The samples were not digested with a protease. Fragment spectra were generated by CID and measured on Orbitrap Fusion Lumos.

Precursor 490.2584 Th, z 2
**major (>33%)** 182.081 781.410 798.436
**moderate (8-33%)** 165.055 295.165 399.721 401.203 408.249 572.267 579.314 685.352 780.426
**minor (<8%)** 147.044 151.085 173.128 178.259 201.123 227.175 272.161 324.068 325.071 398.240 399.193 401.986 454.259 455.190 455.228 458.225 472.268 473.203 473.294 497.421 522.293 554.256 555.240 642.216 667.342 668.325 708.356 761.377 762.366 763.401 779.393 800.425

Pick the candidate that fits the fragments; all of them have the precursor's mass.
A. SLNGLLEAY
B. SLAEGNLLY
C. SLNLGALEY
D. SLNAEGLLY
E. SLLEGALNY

Candidate B: SLAEGNLLY.

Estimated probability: 0.99
Peak assignments:
173.128 → a2
182.081 → y1
201.123 → b2
227.175 → int(LL)
272.161 → b3
295.165 → y2
398.240 → int(GNLL)
401.203 → b4
408.249 → y3
458.225 → b5
522.293 → y4
554.256 → b6-H2O
555.240 → b6-NH3
572.267 → b6
579.314 → y5
667.342 → b7-H2O
668.325 → b7-NH3
685.352 → b7
708.356 → y6
761.377 → y7-H2O
762.366 → y7-NH3
779.393 → y7
780.426 → b8-H2O
781.410 → b8-NH3
798.436 → b8